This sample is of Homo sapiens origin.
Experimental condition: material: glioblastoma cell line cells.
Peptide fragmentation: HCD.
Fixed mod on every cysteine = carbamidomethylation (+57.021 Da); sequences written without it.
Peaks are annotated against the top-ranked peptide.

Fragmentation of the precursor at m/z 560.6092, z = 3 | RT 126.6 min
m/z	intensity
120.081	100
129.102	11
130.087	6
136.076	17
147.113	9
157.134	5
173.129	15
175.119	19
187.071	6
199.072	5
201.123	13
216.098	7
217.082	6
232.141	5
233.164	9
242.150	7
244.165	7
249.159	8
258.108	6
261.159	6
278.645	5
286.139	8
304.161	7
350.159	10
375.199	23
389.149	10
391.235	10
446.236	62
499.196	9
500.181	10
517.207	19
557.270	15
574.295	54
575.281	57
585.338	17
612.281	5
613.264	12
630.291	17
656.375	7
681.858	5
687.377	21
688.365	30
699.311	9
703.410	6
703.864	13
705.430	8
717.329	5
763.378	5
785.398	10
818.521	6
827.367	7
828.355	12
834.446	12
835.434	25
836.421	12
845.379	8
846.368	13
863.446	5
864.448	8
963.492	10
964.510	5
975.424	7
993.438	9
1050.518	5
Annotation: 175.119 y1 +R | 304.161 y2 +E | 375.199 y3 +A | 446.236 y4 +A | 574.295 y5 +Q | 687.377 y6 +L | 834.446 y7 +F | 963.492 y8 +Q(deam) | 1050.518 y9 +S | 389.149 b3 +QME | 517.207 b4 +Q | 630.291 b5 +I | 717.329 b6 +S | 846.368 b7 +Q(deam) | 993.438 b8 +F | 557.270 y5-NH3 | 278.645 y5-H2O++ | 499.196 b4-H2O | 500.181 b4-NH3 | 612.281 b5-H2O | 613.264 b5-NH3 | 699.311 b6-H2O | 828.355 b7-H2O | 975.424 b8-H2O | 173.129 internal IS-CO | 199.072 internal SQ(deam)-H2O | 201.123 internal IS | 217.082 internal SQ(deam) | 233.164 internal FL-CO | 242.150 internal QI | 258.108 internal EQ | 261.159 internal FL | 120.081 imm. F
Putative peptide: QMEQISQ(deam)FLQAAER (prob. 0.55) / QMEQISQFLQ(deam)AAER (prob. 0.45)
Too few site-determining ions to place the modification firmly.
Source protein: Transgelin-2 (TAGLN2, P37802)
Species: Homo sapiens
Observed mass: 1678.806 Da